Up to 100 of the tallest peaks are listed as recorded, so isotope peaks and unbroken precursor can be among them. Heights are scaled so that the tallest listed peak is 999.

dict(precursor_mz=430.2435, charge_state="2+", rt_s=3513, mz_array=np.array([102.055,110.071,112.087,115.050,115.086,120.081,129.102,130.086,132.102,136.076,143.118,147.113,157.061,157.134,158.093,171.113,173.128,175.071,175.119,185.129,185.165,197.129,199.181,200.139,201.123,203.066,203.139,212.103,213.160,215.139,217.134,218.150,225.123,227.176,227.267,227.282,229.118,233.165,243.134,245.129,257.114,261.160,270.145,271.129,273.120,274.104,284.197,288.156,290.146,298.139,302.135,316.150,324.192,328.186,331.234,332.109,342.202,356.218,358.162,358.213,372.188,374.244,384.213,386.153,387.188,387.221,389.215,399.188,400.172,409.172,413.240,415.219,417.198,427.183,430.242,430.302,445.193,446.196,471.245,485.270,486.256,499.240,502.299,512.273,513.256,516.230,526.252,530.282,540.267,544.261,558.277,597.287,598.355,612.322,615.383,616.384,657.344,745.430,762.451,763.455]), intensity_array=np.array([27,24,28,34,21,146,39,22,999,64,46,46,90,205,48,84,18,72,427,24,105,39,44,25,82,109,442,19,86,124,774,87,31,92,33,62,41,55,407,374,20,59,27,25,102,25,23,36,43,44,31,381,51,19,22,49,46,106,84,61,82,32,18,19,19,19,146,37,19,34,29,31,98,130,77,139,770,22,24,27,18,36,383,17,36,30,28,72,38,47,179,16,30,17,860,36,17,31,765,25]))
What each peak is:
Imm-E: 102.055
y(1): 132.102
a(2): 175.071
y(2)-H2O: 185.129
b(2): 203.066
y(2): 203.139
y(3)-H2O: 284.197
a(3): 288.156
b(3)-H2O: 298.139
b(3): 316.150
internal-EIV-H2O: 324.192
internal-EIV: 342.202
internal-IEI: 356.218
internal-DIE: 358.162
internal-EIVA: 413.240
a(4): 417.198
b(4)-H2O: 427.183
precursor^2: 430.242
b(4): 445.193
b(4) isotope: 446.196
internal-DIEI: 471.245
a(5): 530.282
b(5)-H2O: 540.267
b(5): 558.277
b(6): 657.344
Likeliest peptide: SDIEIVAI, probability 0.99
Modifications: none; Precursor error: +3.0 ppm; Matched intensity: 35%; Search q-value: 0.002; Measured neutral mass: 858.472 Da; Peptide ends: one end was not made by the enzyme

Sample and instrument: Enzyme: trypsin. The technique used to fragment the peptides was HCD.